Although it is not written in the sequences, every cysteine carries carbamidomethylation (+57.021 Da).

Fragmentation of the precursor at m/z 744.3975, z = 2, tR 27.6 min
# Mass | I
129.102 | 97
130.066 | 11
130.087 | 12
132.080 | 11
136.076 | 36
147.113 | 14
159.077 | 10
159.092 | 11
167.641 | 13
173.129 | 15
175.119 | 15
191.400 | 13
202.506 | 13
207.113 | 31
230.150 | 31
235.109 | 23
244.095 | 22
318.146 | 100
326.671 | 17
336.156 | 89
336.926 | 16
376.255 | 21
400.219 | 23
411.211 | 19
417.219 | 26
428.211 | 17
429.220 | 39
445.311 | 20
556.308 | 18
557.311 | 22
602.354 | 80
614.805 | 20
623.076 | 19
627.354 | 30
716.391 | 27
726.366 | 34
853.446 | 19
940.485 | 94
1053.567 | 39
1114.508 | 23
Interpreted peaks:
129.10 → y1-H2O
130.09 → y1-NH3
136.08 → Y immonium
147.11 → y1
207.11 → a2
230.15 → int TK
235.11 → b2
318.15 → b3-H2O
336.16 → b3
376.26 → y3
417.22 → b4-H2O
602.35 → y5
627.35 → y11++
716.39 → y6
853.45 → y7
940.49 → y8
1053.57 → y9
Rank 1: YATVISHNPETKK
P(correct): 0.99
Alternatives: nothing close
Formula: C66H106N18O21; Precursor error: +1.6 ppm; Matched intensity: 65%; Neutral mass: 1486.780 Da; Order not shown by the fragments: Y1-A2, P9-E10, T11-K12

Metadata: Source species: Homo sapiens. For these spectra the fragmentation method was HCD.